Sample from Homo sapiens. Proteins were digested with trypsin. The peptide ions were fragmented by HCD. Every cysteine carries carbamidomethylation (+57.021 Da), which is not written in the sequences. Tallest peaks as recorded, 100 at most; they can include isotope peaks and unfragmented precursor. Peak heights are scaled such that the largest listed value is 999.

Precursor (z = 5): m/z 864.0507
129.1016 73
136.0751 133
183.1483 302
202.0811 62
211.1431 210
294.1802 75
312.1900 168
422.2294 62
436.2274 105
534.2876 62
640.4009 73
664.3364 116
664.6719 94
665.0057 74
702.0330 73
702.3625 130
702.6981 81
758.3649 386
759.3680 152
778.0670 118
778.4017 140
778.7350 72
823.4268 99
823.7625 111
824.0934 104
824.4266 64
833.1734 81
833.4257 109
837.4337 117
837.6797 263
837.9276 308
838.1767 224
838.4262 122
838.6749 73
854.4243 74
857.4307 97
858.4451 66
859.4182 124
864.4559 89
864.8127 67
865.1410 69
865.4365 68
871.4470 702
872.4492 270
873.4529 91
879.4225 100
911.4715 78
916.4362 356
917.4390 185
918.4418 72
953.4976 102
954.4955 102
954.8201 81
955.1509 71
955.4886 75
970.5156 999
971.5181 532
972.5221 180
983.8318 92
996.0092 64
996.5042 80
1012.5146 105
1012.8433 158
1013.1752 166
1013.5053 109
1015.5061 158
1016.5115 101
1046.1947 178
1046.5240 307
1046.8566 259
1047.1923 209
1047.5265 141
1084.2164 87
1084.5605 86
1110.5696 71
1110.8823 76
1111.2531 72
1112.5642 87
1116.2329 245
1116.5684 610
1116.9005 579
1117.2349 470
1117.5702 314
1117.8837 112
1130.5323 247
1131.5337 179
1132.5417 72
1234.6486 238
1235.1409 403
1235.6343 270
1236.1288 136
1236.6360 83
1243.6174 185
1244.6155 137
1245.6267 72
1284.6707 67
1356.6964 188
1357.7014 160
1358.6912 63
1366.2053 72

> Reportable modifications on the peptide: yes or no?
Modifications to report: none.

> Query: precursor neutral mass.
By the relation M = (m/z − 1.00728) × 5, M is 4315.217 Da.

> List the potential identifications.
SNEGKELLVPLTSSMYVPGKLHDVEHVLIDVGTGYYVEK
Probability correct: 90%

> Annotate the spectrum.
970.5156 -> b9, 871.4470 -> b8, 1116.5684 -> y30³⁺ isotope, 1116.9005 -> y30³⁺ 2nd isotope, 971.5181 -> b9 isotope, 1117.2349 -> y30³⁺ 3rd isotope, 1235.1409 -> y22²⁺ isotope, 758.3649 -> b7, 916.4362 -> y8, 1046.5240 -> y28³⁺ isotope, 183.1483 -> internal PL-CO, 872.4492 -> b8 isotope, 1235.6343 -> y22²⁺ 2nd isotope, 1046.8566 -> y28³⁺ 2nd isotope, 1130.5323 -> y10, 1116.2329 -> y30³⁺, 1234.6486 -> y22²⁺, 211.1431 -> internal PL, 1047.1923 -> y28³⁺ 3rd isotope, 1356.6964 -> y12, 1243.6174 -> y11, 917.4390 -> y8 isotope, 972.5221 -> b9 2nd isotope, 1131.5337 -> y10 isotope, 1046.1947 -> y28³⁺, 312.1900 -> internal PLT, 1013.1752 -> y27³⁺ 2nd isotope, 1357.7014 -> y12 isotope, 1012.8433 -> y27³⁺ isotope, 1015.5061 -> y9, 759.3680 -> b7 isotope, 1244.6155 -> y11 isotope, 1236.1288 -> y22²⁺ 3rd isotope, 136.0751 -> immonium Y, 859.4182 -> y7, 823.7625 -> y22³⁺ isotope, 1013.5053 -> y27³⁺ 3rd isotope, 436.2274 -> b8²⁺, 1012.5146 -> y27³⁺, 824.0934 -> y22³⁺ 2nd isotope, 954.4955 -> b26³⁺, 953.4976 -> b9-NH3, 1016.5115 -> y9 isotope, 823.4268 -> y22³⁺, 873.4529 -> b8 2nd isotope, 294.1802 -> internal PLT-H2O, 854.4243 -> b8-NH3, 129.1016 -> y1-H2O, 1245.6267 -> y11 2nd isotope, 1132.5417 -> y10 2nd isotope, 918.4418 -> y8 2nd isotope, 824.4266 -> y22³⁺ 3rd isotope, 534.2876 -> b10²⁺, 202.0811 -> b2

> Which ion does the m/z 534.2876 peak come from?
Ion: b10²⁺. m/z: 534.2876. Corresponds to the first 10 residues (SNEGKELLVP), charge 2+.

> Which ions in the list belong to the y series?
y7, y8, y9, y10, y11, y12, y22, y27, y28 and y30.

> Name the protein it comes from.
Prefoldin subunit 5 (PFDN5, Q99471), residues 56 to 94.